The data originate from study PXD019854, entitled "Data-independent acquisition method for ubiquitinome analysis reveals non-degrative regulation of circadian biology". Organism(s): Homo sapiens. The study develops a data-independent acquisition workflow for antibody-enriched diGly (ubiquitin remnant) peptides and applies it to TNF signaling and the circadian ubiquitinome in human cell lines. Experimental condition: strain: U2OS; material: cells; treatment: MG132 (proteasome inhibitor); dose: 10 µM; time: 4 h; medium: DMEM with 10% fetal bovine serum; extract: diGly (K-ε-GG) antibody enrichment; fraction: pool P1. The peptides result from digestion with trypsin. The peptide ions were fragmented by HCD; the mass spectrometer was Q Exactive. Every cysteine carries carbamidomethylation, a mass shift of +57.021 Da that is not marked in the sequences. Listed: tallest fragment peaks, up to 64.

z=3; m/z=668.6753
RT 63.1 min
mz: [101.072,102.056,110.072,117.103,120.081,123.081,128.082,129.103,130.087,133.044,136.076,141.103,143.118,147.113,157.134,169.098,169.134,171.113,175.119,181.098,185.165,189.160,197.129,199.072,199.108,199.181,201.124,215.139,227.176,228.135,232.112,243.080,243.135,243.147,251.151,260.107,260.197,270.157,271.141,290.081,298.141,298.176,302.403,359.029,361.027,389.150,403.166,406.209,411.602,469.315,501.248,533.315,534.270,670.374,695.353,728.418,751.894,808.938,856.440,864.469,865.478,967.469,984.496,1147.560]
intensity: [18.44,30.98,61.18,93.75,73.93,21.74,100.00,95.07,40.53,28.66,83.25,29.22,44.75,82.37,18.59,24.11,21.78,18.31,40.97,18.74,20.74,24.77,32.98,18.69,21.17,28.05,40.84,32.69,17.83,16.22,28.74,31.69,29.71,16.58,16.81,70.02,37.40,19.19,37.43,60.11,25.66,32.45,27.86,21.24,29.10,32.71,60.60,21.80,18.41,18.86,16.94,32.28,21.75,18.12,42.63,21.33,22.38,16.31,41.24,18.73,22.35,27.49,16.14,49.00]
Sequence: VCELLK(gg)YQGEHCLLK
Confidence: 0.99
Modified residues: a diglycine remnant of ubiquitin on K6
Calculated monoisotopic mass: 2002.9969 Da
Precursor mass error: +3.6 ppm
Matched intensity: 44%
Bond coverage: 11 of 14
Protein: CCA tRNA nucleotidyltransferase 1, mitochondrial (TRNT1, Q96Q11)
Location: 362-376
Organism: Homo sapiens
Marked peaks:
m/z 147.113: y1
m/z 260.197: y2
m/z 533.315: y4
m/z 670.374: y5
m/z 856.440: y7
m/z 984.496: y8
m/z 1147.560: y9
m/z 695.353: y10++
m/z 751.894: y11++
m/z 260.107: b2
m/z 389.150: b3
m/z 129.103: y1-H2O
m/z 130.087: y1-NH3
m/z 967.469: y8-NH3
m/z 232.112: a2
m/z 403.166: int CEL
m/z 469.315: int LLK(gg)
m/z 534.270: int K(gg)YQ
m/z 101.072: Q immonium
m/z 102.056: E immonium
m/z 110.072: H immonium
m/z 133.044: C(cam) immonium
m/z 136.076: Y immonium